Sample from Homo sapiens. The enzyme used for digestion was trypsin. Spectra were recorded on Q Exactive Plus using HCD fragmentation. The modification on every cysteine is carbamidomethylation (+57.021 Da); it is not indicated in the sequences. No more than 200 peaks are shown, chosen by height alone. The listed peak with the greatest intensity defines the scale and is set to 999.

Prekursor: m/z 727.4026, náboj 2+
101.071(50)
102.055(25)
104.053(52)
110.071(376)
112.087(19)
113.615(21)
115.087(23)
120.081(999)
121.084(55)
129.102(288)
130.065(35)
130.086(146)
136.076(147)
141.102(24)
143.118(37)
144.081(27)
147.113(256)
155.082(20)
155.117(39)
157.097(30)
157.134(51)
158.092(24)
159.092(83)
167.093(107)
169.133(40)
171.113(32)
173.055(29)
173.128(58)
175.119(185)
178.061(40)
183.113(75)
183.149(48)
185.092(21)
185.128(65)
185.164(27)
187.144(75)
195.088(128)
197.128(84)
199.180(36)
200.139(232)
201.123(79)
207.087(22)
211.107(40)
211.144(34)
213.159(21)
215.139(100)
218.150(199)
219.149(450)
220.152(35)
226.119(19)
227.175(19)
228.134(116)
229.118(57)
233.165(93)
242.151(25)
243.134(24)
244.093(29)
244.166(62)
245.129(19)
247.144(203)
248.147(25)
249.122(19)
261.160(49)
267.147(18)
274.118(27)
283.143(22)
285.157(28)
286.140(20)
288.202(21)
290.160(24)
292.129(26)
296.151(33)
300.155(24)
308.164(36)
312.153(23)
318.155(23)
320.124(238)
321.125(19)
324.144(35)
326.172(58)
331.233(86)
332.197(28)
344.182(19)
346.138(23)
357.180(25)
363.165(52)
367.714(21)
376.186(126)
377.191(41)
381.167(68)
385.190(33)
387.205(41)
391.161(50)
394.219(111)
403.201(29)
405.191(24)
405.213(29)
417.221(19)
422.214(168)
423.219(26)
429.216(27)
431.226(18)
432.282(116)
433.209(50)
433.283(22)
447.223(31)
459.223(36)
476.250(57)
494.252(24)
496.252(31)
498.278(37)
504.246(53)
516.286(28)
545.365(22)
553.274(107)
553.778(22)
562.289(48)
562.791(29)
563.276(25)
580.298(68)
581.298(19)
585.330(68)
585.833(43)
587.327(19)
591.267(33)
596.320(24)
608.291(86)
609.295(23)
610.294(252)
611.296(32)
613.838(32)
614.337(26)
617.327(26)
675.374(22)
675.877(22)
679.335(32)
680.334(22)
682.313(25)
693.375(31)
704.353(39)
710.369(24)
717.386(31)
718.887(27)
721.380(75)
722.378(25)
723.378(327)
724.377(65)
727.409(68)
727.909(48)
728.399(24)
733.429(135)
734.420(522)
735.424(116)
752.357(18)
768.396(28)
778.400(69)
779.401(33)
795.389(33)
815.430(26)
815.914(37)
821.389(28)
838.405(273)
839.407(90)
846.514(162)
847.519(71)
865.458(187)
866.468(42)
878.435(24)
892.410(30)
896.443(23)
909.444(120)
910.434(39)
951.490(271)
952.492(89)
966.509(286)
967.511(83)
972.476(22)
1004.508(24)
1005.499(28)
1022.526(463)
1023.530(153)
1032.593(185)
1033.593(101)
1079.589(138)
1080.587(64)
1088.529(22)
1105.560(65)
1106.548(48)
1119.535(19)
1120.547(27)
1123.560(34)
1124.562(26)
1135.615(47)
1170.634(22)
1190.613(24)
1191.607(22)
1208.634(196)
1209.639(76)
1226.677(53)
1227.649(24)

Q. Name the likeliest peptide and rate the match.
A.
1. NLGHWLGMITLAK, 99%

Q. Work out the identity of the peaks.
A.
mz,ion
104.053,immonium M
110.071,immonium H
129.102,y1-H2O
130.086,y1-NH3
147.113,y1
159.092,immonium W
200.139,a2
201.123,y2-NH3
211.107,b2-NH3
218.150,y2
228.134,b2
267.147,b3-H2O
285.157,b3
331.233,y3
381.167,internal-GHW
394.219,a4
403.201,internal-GMIT
405.191,b4-NH3
422.214,b4
423.219,b4 isotope
432.282,y4
433.283,y4 isotope
494.252,internal-LGHW
545.365,y5
562.289,b10(2+)
562.791,b10(2+) isotope
580.298,a5
581.298,a5 isotope
585.330,y10(2+)
585.833,y10(2+) isotope
591.267,b5-NH3
608.291,b5
609.295,b5 isotope
613.838,y11(2+)
614.337,y11(2+) isotope
704.353,b6-NH3
718.887,p-NH3(2+)
721.380,b6
722.378,b6 isotope
733.429,y7
778.400,b7
779.401,b7 isotope
846.514,y8
847.519,y8 isotope
892.410,b8-NH3
909.444,b8
1004.508,b9-H2O
1005.499,b9-NH3
1022.526,b9
1023.530,b9 isotope
1032.593,y9
1033.593,y9 isotope
1105.560,b10-H2O
1106.548,b10-NH3
1123.560,b10
1124.562,b10 isotope
1226.677,y11
Probable co-eluting peptide: GDFIALDLGGSSFR [z=2] - b2 173.055, y1 175.119, b3 320.124, b4 433.209, y4 496.252, b5 504.246, y5 553.274, y6 610.294, b6 617.327, y7 723.378, y8 838.405, y9 951.490, y11 1135.615